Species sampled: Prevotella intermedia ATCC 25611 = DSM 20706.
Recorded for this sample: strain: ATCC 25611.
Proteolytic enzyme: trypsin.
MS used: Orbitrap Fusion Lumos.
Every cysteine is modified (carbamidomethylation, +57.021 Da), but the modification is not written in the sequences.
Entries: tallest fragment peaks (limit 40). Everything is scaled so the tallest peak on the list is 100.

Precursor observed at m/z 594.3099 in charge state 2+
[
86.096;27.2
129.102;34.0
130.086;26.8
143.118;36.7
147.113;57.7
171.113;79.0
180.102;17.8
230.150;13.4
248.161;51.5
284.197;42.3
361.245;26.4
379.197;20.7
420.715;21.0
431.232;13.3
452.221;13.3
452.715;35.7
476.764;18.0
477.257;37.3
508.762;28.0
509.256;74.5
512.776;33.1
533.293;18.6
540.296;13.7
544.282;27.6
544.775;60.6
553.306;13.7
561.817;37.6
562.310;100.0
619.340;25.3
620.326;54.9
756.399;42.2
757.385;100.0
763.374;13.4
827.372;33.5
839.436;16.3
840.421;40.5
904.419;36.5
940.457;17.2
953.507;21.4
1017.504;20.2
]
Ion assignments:
86.096 → immonium L/I
129.102 → y1-H2O
130.086 → y1-NH3
143.118 → a2
147.113 → y1
171.113 → b2
230.150 → y2-H2O
248.161 → y2
284.197 → b3
361.245 → y3
379.197 → y7++
420.715 → y8-CH4SO++
431.232 → b4
452.715 → y8++
477.257 → y9-CH4SO++
509.256 → y9++
512.776 → y10-CH4SO++
533.293 → y5
544.775 → y10++
562.310 → p-CH4SO++
620.326 → y6
757.385 → y7
763.374 → b8-CH4SO
827.372 → b8
840.421 → y8-CH4SO
904.419 → y8
940.457 → b9
953.507 → y9-CH4SO
1017.504 → y9
Ranked matches:
* VALM[Oxidation]HSGN[Deamidated]LTK, probability 0.98
Modifications: oxidation on M4 and deamidation on N8
Calculated mass: 1186.6016 Da
Explained intensity: 82%
Residues whose order the peaks leave open: G7-N8